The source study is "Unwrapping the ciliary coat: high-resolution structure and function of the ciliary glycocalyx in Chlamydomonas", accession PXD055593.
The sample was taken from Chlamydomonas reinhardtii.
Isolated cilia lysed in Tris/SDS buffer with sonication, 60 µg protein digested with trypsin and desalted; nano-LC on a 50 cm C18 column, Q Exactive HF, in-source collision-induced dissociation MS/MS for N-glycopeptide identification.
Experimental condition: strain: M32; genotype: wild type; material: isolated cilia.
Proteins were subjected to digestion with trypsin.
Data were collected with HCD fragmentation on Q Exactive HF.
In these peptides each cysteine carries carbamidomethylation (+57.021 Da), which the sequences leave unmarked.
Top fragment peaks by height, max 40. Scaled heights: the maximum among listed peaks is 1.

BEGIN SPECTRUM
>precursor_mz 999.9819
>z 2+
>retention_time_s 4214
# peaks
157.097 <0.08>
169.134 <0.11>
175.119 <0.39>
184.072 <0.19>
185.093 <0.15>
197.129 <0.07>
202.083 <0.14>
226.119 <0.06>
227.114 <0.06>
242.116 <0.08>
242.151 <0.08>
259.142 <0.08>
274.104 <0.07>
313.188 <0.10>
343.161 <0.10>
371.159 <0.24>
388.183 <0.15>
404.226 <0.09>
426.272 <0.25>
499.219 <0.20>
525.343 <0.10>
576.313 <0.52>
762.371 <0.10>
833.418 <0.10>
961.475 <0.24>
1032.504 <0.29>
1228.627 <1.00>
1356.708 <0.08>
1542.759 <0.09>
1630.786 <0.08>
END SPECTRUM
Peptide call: GGSAPSGEQPVAGAAADATAASR 99%
Mass error: +4.5 ppm; Explained intensity: 83%; Backbone bonds with an ion: 11 of 22; Taxon: Chlamydomonas reinhardtii; Measured neutral mass: 1997.949 Da; Order not shown by the fragments: G1-S3, A4-S6, G7-E8, P10-V11, G13-A14, A16-D17, A18-T19, A20-S22
Assignments: 157.097 [internal-PS-CO]; 169.134 [internal-PV-CO]; 175.119 [y1]; 184.072 [b3-H2O]; 185.093 [internal-PS]; 197.129 [internal-PV]; 202.083 [b3]; 226.119 [internal-QP]; 242.116 [internal-PSG]; 274.104 [internal-SGE]; 343.161 [internal-SAPS]; 371.159 [internal-PSGE]; 404.226 [y4]; 499.219 [internal-PSGEQ]; 576.313 [y6]; 762.371 [y8]; 833.418 [y9]; 961.475 [y11]; 1032.504 [y12]; 1228.627 [y14]; 1356.708 [y15]; 1542.759 [y17]